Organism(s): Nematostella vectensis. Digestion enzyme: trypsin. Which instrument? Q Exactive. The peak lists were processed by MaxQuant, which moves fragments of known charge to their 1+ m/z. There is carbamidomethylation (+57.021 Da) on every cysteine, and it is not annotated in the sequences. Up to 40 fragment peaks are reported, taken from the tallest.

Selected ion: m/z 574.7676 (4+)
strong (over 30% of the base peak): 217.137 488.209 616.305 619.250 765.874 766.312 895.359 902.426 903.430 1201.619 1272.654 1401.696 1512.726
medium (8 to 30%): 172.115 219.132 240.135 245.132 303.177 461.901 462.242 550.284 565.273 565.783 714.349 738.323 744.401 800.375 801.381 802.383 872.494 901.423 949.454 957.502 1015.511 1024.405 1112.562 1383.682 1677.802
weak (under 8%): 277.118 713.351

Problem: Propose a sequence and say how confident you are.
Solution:
* RSEDMFEEAAEEKKPSEQR	0.99

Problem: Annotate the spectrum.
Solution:
m/z 303.177: y2
m/z 616.305: y5
m/z 744.401: y6
m/z 872.494: y7
m/z 1201.619: y10
m/z 1272.654: y11
m/z 1401.696: y12
m/z 765.874: y13++
m/z 1677.802: y14
m/z 488.209: b4
m/z 619.250: b5
m/z 766.312: b6
m/z 895.359: b7
m/z 1024.405: b8
m/z 1112.562: y9-H2O
m/z 1383.682: y12-H2O
m/z 1512.726: y13-H2O
m/z 738.323: a6
m/z 277.118: int FE

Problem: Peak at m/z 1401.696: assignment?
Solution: m/z 1401.696 is identified as y12, representing the last 12 residues (EAAEEKKPSEQR), charge 1+.

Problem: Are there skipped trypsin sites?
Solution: 2, after R1 and K13.